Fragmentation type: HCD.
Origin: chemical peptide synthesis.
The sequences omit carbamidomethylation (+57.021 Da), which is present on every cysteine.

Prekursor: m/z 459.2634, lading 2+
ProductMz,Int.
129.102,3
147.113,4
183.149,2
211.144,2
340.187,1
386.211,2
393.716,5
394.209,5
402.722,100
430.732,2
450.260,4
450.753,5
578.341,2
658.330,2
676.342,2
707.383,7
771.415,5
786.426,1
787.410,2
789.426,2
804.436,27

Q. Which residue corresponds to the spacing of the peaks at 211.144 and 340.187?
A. Observed difference: 129.043. Matching residue: glutamate (E). Residue mass: 129.043.

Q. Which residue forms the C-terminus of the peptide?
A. That is lysine (K).

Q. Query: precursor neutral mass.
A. Evaluating 2 × (m/z − 1.00728) gives 916.512 Da.

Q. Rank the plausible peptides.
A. IPERFQK
Posterior probability: 95%

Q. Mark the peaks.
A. 129.102: y1-H2O; 147.113: y1; 183.149: a2; 211.144: b2; 340.187: b3; 386.211: b6²⁺; 393.716: y6-H2O²⁺; 394.209: y6-NH3²⁺; 402.722: y6²⁺; 450.260: prec-H2O²⁺; 450.753: prec-NH3²⁺; 578.341: y4; 658.330: internal PERFQ; 707.383: y5; 771.415: b6; 786.426: y6-H2O; 787.410: y6-NH3; 804.436: y6

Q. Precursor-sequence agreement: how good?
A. We calculate m/z 459.2638, so the error is -0.9 ppm.

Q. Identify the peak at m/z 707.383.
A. That's y5 at m/z 707.383, in other words the last 5 residues (ERFQK), charge 1+.